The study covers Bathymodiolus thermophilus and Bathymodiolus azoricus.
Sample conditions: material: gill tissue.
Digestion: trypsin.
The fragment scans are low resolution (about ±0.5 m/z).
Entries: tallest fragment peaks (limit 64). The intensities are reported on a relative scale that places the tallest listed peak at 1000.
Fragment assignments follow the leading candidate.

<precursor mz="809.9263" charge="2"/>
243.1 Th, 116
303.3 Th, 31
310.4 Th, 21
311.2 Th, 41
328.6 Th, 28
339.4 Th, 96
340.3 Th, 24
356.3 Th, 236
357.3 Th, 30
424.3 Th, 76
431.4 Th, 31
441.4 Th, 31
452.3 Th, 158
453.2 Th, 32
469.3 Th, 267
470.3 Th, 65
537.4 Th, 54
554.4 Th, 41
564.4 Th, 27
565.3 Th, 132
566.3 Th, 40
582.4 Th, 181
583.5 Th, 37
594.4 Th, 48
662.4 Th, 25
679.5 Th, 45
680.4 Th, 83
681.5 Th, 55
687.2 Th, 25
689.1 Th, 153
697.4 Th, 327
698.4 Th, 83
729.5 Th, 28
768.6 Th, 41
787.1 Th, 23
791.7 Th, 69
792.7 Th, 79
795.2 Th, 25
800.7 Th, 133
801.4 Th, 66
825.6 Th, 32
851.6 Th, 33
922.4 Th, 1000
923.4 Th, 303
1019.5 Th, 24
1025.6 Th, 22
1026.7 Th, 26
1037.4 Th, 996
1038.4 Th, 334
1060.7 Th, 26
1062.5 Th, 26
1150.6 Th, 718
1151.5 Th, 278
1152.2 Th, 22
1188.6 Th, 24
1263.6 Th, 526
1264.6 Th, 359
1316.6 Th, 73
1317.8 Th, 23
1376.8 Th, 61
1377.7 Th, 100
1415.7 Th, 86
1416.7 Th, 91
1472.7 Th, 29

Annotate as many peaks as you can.
922.4 [y9], 1037.4 [y10], 1150.6 [y11], 1263.6 [y12], 1264.6 [y12 iso1], 1038.4 [y10 iso1], 697.4 [b7], 923.4 [y9 iso1], 1151.5 [y11 iso1], 469.3 [b5], 356.3 [b4], 582.4 [b6], 452.3 [b5-NH3], 689.1 [y13 2+], 800.7 [precursor-H2O 2+], 565.3 [b6-NH3], 243.1 [b3], 1416.7 [b14 iso1], 1415.7 [b14], 680.4 [b7-NH3], 698.4 [b7 iso1], 1316.6 [b13], 470.3 [b5 iso1], 1376.8 [y13], 594.4 [y5], 554.4 [a6], 566.3 [b6-NH3 iso1], 583.5 [b6 iso1], 851.6 [b9], 453.2 [b5-NH3 iso1], 441.4 [a5], 303.3 [y3], 431.4 [y4], 357.3 [b4 iso1], 1472.7 [b15], 564.4 [b6-H2O], 1019.5 [y10-H2O], 1188.6 [b12], 1317.8 [b13 iso1], 1025.6 [b11]

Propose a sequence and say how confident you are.
NGAIIIDPGSSYQVGK - confident, 99%

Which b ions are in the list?
b3, b4, b5, b6, b7, b9, b11, b12, b13, b14 and b15.

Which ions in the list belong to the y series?
y3, y4, y5, y9, y10, y11, y12 and y13.